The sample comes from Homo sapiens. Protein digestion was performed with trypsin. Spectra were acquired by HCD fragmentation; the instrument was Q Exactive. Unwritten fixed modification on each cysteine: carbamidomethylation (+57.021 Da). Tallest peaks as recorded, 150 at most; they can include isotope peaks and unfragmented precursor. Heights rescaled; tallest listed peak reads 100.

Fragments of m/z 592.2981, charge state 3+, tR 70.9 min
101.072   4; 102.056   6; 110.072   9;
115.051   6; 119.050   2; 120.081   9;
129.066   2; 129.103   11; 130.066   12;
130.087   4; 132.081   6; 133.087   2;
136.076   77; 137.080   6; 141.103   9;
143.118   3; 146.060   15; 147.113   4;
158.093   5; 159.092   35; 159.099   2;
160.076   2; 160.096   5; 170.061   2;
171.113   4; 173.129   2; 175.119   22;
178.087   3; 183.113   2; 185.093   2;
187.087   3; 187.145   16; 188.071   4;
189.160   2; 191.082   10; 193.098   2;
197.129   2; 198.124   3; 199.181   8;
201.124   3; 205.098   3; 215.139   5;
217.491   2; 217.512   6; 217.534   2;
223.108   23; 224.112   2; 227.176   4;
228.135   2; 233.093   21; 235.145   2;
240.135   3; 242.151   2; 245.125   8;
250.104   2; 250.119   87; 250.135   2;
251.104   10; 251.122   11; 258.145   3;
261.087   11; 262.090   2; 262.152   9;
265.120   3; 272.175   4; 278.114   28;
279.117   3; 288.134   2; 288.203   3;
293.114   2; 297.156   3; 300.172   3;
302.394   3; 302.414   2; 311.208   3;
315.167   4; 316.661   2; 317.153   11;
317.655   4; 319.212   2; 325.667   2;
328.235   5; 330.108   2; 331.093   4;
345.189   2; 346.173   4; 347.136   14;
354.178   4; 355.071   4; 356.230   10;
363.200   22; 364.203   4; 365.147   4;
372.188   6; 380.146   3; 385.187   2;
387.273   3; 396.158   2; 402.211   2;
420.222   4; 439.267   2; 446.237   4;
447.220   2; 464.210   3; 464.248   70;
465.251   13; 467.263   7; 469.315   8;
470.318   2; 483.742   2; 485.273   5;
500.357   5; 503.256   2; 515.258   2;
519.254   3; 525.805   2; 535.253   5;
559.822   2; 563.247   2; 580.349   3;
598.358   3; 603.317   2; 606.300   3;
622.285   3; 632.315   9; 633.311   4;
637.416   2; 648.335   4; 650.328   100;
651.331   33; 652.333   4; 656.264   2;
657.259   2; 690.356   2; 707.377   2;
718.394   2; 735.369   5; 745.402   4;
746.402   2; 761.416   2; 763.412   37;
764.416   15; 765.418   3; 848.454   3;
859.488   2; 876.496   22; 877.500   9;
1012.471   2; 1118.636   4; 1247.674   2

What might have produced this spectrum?
NYSYEK[+114.0429]LLWTTSR
ID confidence: very strong

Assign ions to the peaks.
ion	m/z
y1	175.119
y2	262.152
y3	363.200
y4	464.248
y5	650.328
y5^2	325.667
y6	763.412
y7	876.496
y8	1118.636
y8^2	559.822
y9	1247.674
b2	278.114
b3	365.147
b5	657.259
b7	1012.471
y1-17	158.093
y2-17	245.125
y3-18	345.189
y3-17	346.173
y4-18	446.237
y4-17	447.220
y5-18	632.315
y5-18^2	316.661
y5-17^2	317.153
y6-18	745.402
b2-17	261.087
b3-18	347.136
a2	250.119
int LL-28	199.181
int YS-28	223.108
int LL	227.176
int YS-18	233.093
int YS	251.104
int YE-28	265.120
int LW-28	272.175
int WT	288.134
int YE	293.114
int LW	300.172
int K[+114.0429]L-28	328.235
int EK[+114.0429]-18	354.178
int K[+114.0429]L	356.230
int EK[+114.0429]	372.188
int SYE	380.146
int EK[+114.0429]L-18	467.263
int K[+114.0429]LL	469.315
int EK[+114.0429]L	485.273
int YEK[+114.0429]	535.253
int EK[+114.0429]LL	598.358
int SYEK[+114.0429]	622.285
int YEK[+114.0429]L	648.335
E immonium	102.056
Y immonium	136.076
W immonium	159.092
Y immonium isotope	137.080
W immonium isotope	160.096
int YS-28 isotope	224.112
a2 isotope	251.122
b2-17 isotope	262.090
b2 isotope	279.117
y5-17^2 isotope	317.655
y3 isotope	364.203
y4 isotope	465.251
int K[+114.0429]LL isotope	470.318
y5 isotope	651.331
y5 2nd isotope	652.333
y6-18 isotope	746.402
y6 isotope	764.416
y6 2nd isotope	765.418
y7 isotope	877.500

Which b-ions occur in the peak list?
b2, b3, b5 and b7.

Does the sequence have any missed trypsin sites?
Missed sites: 0.